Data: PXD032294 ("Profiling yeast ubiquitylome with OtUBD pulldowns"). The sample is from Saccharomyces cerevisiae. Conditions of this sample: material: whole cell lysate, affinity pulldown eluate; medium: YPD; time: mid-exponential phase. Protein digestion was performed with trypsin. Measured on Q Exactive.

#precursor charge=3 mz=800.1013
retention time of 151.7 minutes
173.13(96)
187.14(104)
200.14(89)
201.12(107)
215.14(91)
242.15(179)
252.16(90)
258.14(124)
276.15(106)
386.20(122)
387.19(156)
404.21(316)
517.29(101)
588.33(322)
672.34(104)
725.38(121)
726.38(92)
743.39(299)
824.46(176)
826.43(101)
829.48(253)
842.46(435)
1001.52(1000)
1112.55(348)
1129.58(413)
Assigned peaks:
mz,ion
173.13,internal LS-28
201.12,internal LS
215.14,a2
242.15,internal LQ
258.14,y2-18
276.15,y2
386.20,y3-18
387.19,y3-17
404.21,y3
517.29,y4
588.33,y5
672.34,b6
725.38,b7-18
726.38,b7-17
743.39,b7
824.46,b8-18
829.48,y7
842.46,b8
1001.52,y9
1112.55,y10-17
1129.58,y10
Likeliest peptide: ELKTEAAVLSNLQGDLQAIQEK (90%)
Modified residues: none; Monoisotopic mass: 2397.2751 Da; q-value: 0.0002; Protein match: Imitation switch two complex protein 1 (ITC1, P53125); Species: Saccharomyces cerevisiae; Precursor neutral mass: 2397.282 Da